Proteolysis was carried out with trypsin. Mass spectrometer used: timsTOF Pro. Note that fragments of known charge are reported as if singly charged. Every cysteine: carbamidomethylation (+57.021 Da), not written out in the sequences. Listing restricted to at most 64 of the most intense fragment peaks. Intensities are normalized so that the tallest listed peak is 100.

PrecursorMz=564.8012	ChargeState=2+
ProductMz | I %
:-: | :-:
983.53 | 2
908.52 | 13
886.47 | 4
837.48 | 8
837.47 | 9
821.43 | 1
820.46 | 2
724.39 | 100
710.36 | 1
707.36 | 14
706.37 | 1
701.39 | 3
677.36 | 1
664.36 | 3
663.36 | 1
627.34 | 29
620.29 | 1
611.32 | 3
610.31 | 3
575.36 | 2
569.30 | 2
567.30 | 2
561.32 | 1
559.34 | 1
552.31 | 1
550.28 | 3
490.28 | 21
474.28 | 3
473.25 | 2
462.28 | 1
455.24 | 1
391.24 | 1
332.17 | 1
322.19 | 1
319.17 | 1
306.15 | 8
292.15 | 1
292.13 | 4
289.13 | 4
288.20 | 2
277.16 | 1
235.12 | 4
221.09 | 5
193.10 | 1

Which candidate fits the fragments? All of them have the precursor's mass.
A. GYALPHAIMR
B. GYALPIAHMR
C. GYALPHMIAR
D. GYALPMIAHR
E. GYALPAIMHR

Answer: A (GYALPHAIMR).

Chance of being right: 0.99
Interpreted peaks: 306.15: y_2, 490.28: y_4, 627.34: y_5, 724.39: y_6, 837.48: y_7, 908.52: y_8, 221.09: b_2, 292.13: b_3, 710.36: b_7, 289.13: y_2-NH3, 473.25: y_4-NH3, 610.31: y_5-NH3, 707.36: y_6-NH3, 820.46: y_7-NH3, 193.10: a_2, 235.12: internal PH, 322.19: internal HAI, 550.28: internal PHAIM